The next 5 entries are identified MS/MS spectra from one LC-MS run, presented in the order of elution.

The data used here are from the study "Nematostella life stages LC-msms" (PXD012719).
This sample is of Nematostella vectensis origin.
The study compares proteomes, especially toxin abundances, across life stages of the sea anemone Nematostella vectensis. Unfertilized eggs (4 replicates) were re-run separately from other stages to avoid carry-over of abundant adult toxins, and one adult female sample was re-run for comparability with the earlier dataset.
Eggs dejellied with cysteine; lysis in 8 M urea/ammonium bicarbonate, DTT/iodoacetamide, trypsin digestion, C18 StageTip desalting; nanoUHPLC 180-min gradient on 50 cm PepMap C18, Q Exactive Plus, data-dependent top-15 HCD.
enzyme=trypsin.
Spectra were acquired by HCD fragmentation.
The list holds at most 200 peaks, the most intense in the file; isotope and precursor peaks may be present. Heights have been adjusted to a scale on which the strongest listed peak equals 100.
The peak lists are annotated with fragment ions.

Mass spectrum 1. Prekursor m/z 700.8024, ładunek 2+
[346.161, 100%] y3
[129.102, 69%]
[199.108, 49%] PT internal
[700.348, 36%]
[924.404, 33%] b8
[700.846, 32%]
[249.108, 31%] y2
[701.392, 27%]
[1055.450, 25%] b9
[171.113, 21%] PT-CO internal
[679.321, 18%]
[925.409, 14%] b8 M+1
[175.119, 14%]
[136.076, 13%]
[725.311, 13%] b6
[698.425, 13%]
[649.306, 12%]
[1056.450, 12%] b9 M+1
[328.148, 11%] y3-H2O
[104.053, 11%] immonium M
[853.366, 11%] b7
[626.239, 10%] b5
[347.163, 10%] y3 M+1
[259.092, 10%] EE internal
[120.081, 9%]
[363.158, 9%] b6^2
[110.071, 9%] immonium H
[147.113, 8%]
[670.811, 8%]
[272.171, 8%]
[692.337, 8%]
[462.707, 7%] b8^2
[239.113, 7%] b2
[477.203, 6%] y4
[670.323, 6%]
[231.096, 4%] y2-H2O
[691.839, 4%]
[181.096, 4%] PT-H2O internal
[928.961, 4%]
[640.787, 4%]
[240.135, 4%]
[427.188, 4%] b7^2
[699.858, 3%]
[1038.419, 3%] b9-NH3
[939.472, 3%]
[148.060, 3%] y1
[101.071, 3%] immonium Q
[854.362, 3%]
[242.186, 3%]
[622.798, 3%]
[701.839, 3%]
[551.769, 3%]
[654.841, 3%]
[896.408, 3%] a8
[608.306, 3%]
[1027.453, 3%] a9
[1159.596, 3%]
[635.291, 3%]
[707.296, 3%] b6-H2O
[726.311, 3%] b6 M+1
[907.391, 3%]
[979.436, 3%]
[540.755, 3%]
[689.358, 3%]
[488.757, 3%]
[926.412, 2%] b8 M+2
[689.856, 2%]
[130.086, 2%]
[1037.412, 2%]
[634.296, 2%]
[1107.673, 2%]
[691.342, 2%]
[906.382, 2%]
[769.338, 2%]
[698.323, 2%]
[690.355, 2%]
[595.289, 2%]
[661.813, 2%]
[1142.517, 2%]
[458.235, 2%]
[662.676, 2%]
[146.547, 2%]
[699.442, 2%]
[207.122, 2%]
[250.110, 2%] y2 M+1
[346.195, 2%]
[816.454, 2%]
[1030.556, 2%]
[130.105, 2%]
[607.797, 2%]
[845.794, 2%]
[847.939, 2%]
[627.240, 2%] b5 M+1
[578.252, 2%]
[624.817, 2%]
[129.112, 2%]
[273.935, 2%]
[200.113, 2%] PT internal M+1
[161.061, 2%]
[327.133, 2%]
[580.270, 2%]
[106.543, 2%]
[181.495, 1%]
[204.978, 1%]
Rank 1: HTEEEVQAMPTE (confidence 0.99)

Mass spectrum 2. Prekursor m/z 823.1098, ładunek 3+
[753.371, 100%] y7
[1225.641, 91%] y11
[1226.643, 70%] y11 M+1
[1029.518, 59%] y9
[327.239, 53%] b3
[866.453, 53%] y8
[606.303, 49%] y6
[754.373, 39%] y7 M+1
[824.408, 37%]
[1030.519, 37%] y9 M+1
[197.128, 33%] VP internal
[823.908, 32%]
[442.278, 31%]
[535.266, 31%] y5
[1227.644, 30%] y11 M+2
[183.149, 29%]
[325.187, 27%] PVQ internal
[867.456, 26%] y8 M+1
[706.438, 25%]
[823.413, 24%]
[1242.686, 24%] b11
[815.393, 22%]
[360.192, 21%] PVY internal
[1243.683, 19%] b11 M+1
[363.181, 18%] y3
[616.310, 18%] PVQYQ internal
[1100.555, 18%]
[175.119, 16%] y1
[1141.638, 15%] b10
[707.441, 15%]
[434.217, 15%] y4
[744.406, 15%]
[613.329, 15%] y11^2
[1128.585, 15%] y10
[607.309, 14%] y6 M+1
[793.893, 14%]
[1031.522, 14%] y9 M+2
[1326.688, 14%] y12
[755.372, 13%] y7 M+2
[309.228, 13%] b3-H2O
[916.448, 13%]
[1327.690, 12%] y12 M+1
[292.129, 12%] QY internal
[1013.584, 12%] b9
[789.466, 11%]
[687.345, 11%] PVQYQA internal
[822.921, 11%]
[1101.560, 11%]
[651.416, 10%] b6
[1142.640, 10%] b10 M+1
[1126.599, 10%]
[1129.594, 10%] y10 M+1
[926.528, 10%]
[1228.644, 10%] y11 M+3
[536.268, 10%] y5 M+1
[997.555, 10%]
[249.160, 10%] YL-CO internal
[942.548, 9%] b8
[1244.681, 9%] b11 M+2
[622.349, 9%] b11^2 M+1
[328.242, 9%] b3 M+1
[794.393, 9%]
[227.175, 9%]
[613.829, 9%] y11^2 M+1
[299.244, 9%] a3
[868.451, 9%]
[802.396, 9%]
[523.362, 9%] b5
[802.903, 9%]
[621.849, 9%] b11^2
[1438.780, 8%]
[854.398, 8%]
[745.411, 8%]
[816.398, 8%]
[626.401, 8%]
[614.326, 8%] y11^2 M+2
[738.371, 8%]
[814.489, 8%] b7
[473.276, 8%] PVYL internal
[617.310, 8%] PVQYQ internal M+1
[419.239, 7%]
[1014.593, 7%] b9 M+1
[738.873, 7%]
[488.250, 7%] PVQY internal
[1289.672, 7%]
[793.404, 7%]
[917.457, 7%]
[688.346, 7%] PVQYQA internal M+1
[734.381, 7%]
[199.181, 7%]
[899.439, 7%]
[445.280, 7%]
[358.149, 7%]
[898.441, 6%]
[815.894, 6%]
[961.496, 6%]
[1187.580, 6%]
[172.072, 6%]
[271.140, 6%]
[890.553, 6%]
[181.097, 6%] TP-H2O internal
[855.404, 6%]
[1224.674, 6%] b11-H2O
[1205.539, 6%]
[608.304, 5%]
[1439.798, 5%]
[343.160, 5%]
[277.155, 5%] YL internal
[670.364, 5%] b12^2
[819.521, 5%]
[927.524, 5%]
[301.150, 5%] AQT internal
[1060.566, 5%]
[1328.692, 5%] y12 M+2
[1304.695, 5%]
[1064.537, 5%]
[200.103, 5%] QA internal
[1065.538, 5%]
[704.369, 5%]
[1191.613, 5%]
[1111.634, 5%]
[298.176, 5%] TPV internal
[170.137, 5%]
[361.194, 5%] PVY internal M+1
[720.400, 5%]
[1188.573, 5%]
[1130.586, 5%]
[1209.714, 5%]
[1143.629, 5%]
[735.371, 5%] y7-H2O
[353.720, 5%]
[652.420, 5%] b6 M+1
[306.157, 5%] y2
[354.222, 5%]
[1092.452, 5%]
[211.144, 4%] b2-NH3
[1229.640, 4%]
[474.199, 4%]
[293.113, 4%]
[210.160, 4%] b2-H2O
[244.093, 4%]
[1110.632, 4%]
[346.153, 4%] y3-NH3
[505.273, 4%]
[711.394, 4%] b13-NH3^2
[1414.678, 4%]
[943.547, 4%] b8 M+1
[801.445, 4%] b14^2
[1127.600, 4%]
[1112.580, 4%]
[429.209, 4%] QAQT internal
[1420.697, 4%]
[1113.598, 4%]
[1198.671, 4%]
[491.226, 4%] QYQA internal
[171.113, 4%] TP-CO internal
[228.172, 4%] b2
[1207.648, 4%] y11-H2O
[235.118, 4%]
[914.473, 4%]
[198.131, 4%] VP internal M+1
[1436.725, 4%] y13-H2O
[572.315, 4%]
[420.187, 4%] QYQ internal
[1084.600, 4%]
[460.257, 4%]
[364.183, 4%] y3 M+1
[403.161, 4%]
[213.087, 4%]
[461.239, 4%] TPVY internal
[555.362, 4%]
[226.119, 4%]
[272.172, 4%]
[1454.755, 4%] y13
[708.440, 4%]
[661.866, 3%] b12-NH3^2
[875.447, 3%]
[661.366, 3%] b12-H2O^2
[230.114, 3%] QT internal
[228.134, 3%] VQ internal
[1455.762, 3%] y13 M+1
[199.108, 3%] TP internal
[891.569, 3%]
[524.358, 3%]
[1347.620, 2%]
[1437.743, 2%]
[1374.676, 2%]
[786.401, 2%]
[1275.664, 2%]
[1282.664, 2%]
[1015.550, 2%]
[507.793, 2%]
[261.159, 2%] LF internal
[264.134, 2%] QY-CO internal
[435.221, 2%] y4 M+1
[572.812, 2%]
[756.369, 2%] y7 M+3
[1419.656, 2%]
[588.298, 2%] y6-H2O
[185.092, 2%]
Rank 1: KVVPVQYQAQTPVYLFATAGMR (confidence 0.99)

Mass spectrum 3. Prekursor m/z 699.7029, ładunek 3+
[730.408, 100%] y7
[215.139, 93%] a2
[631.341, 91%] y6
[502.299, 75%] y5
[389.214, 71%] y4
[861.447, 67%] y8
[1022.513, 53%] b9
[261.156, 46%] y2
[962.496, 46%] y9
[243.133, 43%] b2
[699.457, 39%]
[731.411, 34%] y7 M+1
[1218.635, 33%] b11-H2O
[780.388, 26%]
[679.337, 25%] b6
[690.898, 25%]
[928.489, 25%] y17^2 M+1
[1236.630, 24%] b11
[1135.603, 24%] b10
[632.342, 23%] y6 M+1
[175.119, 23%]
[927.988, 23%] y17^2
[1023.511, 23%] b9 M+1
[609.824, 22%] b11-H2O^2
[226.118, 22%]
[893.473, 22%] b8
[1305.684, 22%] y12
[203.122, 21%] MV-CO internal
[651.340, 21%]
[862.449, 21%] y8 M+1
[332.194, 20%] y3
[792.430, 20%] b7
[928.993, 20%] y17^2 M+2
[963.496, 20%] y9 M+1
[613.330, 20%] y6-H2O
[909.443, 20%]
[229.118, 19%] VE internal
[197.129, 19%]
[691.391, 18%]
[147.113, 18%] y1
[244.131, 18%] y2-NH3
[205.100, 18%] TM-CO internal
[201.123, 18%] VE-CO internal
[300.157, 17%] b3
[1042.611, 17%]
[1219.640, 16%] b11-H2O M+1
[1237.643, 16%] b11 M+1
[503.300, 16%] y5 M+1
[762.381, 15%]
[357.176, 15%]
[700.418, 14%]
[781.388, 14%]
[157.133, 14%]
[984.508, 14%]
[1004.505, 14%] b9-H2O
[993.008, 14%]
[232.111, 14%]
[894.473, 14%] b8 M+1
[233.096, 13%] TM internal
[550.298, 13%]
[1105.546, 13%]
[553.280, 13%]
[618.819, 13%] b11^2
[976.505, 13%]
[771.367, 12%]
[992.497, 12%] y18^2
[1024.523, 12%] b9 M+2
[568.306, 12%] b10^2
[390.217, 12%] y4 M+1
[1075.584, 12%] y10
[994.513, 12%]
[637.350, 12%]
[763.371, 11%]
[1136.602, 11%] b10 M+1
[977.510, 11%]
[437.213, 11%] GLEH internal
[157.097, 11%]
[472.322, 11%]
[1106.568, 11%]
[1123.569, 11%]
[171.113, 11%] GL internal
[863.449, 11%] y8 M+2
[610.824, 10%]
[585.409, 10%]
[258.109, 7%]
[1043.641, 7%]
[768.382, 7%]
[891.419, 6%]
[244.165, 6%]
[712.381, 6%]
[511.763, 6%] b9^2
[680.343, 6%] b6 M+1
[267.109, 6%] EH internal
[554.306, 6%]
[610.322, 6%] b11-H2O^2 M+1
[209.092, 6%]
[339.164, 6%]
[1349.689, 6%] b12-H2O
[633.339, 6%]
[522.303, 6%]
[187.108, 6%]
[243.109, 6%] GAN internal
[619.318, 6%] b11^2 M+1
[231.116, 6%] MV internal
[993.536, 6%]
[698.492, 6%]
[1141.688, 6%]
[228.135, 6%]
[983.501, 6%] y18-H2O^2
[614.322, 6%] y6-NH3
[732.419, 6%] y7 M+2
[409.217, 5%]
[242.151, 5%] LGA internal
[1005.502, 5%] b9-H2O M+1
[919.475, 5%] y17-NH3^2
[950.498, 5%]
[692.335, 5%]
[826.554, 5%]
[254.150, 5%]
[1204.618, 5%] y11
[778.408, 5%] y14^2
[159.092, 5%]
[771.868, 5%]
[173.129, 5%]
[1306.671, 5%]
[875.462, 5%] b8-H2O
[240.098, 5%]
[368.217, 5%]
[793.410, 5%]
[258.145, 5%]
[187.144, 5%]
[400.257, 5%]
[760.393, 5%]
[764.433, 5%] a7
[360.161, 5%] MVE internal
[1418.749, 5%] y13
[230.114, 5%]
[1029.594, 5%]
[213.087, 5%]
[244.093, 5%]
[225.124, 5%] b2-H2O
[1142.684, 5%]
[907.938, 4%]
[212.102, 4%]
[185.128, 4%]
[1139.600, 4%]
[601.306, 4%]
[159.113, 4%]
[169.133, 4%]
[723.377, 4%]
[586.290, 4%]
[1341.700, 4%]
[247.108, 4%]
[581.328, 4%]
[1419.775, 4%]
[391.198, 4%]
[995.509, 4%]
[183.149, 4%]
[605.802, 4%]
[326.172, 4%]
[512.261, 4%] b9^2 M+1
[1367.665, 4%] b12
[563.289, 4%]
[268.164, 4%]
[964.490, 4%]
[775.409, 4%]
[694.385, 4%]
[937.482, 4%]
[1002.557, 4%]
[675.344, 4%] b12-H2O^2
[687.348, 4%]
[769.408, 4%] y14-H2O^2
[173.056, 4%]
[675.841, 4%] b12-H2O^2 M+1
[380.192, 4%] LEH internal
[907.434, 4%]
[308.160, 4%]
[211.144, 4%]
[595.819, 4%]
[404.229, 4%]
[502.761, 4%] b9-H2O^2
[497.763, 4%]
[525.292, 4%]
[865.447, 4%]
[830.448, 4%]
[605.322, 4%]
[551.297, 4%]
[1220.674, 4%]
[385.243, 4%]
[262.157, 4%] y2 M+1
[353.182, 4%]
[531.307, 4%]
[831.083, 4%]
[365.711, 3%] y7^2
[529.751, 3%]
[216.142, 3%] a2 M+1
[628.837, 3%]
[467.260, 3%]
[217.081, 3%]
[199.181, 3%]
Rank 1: IEGLEHLTELTMVELGANK (confidence 0.99)

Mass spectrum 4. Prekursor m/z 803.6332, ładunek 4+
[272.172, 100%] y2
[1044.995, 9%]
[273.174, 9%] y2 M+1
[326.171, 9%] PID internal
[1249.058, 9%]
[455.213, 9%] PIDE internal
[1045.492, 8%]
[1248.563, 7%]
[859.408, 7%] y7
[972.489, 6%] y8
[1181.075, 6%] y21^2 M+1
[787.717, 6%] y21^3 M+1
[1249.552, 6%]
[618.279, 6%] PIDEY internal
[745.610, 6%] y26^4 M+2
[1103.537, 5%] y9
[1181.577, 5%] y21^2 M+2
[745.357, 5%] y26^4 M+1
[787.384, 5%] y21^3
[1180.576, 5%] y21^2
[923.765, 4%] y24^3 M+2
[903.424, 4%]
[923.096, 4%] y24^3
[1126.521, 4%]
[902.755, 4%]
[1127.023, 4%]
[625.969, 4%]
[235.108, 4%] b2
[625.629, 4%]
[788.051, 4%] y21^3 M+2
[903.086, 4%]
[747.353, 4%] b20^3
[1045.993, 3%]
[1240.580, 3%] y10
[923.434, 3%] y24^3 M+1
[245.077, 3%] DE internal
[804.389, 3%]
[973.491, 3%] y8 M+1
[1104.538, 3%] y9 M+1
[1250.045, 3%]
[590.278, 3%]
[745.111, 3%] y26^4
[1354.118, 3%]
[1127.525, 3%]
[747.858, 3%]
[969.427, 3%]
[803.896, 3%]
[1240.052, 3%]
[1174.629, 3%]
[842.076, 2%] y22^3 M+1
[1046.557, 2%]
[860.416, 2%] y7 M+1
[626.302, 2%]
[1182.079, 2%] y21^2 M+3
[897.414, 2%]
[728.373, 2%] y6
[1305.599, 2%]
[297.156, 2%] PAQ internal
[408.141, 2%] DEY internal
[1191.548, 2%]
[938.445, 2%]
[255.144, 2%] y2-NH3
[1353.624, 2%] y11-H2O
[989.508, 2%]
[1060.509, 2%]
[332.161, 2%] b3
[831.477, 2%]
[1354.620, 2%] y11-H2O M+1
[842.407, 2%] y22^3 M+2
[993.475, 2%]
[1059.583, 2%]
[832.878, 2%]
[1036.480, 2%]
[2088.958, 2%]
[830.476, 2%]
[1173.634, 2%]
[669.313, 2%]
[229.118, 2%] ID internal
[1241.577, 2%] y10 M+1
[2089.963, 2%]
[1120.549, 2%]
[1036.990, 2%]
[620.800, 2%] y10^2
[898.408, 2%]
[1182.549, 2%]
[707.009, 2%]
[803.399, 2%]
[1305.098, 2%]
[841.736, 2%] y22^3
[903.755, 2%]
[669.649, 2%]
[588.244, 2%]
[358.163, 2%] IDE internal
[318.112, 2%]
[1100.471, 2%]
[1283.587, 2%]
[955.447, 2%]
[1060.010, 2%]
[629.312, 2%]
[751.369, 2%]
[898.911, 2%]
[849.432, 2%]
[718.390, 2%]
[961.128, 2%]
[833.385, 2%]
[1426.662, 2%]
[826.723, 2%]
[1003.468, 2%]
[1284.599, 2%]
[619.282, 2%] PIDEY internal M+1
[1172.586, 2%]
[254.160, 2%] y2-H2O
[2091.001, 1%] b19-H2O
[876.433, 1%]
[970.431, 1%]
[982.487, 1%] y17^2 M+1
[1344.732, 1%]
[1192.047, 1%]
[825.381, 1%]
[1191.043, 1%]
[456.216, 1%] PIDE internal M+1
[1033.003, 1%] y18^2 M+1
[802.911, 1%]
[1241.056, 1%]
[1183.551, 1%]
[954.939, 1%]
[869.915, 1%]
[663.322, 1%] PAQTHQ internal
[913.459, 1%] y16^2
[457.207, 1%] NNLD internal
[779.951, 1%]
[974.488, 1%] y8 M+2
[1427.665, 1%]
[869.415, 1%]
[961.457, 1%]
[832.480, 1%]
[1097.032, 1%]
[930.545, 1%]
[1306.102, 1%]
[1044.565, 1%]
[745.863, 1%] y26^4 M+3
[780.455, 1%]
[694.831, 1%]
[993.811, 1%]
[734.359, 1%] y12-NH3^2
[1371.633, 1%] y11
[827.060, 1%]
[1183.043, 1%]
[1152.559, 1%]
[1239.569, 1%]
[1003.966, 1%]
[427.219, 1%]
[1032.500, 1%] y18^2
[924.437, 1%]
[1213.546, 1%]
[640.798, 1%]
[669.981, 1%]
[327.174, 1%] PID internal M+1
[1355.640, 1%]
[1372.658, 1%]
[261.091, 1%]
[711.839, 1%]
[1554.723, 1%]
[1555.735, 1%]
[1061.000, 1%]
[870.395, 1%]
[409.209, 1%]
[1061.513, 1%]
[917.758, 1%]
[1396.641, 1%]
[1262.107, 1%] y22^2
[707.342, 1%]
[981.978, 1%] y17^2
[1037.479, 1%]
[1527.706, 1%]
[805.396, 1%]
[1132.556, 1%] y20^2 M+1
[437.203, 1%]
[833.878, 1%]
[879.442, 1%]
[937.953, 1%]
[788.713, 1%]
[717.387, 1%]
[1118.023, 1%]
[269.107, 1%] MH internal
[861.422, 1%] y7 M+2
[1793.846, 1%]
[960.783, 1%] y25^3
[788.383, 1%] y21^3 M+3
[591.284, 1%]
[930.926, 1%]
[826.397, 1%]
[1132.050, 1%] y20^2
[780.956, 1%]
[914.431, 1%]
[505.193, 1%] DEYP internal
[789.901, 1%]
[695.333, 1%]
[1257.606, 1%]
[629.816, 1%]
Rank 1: AYPIDEYPAQTHQAAAIMHMIMNNLDPR (confidence 0.99)

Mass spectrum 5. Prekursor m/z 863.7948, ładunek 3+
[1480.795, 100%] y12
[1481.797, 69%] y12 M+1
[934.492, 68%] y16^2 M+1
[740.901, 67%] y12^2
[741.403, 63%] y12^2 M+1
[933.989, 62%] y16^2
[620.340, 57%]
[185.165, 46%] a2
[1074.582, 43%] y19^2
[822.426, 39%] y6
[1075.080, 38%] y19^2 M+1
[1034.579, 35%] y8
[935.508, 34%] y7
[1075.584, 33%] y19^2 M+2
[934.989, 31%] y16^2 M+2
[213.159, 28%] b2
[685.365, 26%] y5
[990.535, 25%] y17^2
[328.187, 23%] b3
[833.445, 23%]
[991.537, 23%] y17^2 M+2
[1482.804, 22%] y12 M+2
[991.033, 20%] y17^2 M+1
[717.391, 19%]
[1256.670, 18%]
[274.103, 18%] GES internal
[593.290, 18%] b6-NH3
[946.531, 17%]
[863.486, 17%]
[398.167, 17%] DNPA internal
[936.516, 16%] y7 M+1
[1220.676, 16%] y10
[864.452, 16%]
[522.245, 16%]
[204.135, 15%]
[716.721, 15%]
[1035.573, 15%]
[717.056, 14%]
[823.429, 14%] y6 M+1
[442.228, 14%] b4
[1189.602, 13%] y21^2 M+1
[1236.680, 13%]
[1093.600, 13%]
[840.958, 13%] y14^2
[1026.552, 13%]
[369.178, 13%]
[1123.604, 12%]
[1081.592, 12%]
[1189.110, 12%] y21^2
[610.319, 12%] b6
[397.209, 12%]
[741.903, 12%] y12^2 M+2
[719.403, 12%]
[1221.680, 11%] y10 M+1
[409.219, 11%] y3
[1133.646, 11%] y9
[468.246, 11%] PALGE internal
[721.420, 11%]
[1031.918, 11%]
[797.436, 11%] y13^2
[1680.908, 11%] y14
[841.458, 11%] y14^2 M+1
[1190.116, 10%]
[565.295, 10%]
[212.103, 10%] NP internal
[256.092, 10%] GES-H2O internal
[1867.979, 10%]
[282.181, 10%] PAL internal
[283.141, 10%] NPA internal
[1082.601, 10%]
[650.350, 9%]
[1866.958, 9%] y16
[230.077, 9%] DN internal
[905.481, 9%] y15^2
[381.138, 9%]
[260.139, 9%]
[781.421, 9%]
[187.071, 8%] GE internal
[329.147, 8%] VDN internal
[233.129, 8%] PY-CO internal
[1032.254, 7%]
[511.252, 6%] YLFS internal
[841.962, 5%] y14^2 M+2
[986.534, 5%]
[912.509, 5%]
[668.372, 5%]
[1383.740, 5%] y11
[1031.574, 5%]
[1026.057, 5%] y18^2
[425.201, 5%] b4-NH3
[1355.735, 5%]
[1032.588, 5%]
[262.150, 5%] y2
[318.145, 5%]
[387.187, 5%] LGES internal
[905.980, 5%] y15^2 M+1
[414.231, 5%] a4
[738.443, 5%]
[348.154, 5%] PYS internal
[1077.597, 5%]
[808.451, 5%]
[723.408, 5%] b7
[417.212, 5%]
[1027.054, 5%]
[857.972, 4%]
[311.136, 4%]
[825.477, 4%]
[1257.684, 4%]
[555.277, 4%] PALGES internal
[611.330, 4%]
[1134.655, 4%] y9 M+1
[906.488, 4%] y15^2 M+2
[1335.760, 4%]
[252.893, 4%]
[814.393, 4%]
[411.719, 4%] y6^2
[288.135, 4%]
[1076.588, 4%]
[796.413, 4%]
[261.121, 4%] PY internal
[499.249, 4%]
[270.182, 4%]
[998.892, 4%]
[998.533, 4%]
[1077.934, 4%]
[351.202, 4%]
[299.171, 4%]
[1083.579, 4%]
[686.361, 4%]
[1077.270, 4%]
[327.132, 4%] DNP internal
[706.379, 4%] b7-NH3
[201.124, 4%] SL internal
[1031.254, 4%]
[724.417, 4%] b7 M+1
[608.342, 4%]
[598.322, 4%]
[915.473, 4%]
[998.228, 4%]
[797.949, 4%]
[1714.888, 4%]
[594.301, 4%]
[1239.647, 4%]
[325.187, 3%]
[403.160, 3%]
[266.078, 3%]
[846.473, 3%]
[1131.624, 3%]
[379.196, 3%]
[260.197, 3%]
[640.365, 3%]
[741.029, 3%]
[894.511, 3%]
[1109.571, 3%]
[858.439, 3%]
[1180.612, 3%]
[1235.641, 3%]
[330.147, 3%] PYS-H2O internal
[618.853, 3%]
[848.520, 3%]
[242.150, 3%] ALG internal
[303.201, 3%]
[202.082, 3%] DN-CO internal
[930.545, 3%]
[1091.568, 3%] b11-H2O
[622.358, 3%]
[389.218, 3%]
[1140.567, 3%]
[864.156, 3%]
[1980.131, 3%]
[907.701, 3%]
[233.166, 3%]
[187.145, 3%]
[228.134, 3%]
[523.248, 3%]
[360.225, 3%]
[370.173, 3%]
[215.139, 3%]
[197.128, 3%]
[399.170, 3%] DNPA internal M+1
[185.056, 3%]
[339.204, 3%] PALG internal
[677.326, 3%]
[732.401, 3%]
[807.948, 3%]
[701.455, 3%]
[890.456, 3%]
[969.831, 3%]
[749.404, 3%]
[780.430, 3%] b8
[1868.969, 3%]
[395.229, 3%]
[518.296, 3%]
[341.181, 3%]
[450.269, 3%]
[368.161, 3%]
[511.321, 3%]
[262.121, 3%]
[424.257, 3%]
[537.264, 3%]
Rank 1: IVDNPALGESLPYSVVLHYLFSR (confidence 0.99)